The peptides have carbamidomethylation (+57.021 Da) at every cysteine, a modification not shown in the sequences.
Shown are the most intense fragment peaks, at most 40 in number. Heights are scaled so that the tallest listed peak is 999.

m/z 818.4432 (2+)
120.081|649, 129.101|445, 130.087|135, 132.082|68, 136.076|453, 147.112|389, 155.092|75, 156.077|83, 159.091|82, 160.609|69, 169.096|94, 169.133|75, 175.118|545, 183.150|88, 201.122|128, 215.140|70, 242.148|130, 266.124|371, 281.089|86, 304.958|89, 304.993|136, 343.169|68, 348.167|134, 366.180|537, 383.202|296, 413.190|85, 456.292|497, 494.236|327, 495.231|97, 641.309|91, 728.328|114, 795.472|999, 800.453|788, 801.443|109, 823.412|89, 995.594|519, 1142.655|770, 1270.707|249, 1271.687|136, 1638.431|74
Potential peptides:
1. LDHQFSLPLEPALR, high
Chemical formula: C75H118N20O21 | Intensity explained: 61% | Bonds covered: 7 of 13 | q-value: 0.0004 | Protein match: Histone deacetylase 4 (Hdac4, Q6NZM9) | Neutral mass: 1634.872 Da | Order not shown by the fragments: L1-H3, P8-E10, P11-L13
Peaks accounted for:
m/z 120.08: immonium F
m/z 169.10: int PA
m/z 175.12: y1
m/z 201.12: a2
m/z 266.12: int HQ
m/z 348.17: b3-18
m/z 366.18: b3
m/z 413.19: int HQF
m/z 456.29: y4
m/z 494.24: b4
m/z 641.31: b5
m/z 728.33: b6
m/z 795.47: y7
m/z 823.41: b7-18
m/z 995.59: y9
m/z 1142.66: y10
m/z 1270.71: y11

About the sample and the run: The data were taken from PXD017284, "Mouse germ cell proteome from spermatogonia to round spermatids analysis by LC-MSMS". The origin of the sample is Mus musculus. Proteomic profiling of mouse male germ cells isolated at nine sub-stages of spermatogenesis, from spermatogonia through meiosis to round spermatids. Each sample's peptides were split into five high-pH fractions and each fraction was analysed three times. Experimental condition: material: male germ cells; fraction: fraction 3. Digestion was done with trypsin. Spectra were acquired by HCD fragmentation; the instrument was Q Exactive HF.